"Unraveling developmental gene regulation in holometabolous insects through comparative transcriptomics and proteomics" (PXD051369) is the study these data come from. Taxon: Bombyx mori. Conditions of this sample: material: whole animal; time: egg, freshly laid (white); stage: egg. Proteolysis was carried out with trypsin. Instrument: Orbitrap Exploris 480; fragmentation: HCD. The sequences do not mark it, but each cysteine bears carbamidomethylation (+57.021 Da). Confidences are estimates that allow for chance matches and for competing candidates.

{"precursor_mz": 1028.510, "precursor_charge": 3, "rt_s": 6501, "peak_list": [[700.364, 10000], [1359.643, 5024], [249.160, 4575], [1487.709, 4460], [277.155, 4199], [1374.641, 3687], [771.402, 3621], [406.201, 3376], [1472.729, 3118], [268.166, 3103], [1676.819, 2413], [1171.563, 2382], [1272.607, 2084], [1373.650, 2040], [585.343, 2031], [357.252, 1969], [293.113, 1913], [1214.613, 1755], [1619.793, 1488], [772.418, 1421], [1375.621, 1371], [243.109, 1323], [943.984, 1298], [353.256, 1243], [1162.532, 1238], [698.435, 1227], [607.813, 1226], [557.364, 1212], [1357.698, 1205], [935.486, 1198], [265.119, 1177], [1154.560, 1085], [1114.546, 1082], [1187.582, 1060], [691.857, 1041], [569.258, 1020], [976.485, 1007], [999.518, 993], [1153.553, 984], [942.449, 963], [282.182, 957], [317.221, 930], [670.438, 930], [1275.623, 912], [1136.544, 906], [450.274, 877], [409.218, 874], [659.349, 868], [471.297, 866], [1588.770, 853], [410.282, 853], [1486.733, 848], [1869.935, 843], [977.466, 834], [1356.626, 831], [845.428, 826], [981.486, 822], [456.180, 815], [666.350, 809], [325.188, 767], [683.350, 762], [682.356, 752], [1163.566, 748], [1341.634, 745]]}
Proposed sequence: KINLFGESSHTPALTPDLGYFETDFGVK
P(correct): 90%
Mods: none
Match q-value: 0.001
Order not fixed by the main ion series: K1-T11, P12-A13, P16-D17, G19-Y20, F21-E22, T23-D24, F25-K28
Fragment assignments: 1487.709: y13 | 1373.650: y12-NH3 | 1214.613: b11 | 1162.532: y10 | 607.813: b11²⁺ | 935.486: y17²⁺ | 691.857: b13²⁺ | 942.449: y8 | 1275.623: y11 | 450.274: y4 | 1588.770: y14 | 1869.935: y17 | 977.466: y18-NH3²⁺ | 981.486: b19-NH3²⁺ | 666.350: y6 | 683.350: b13-NH3²⁺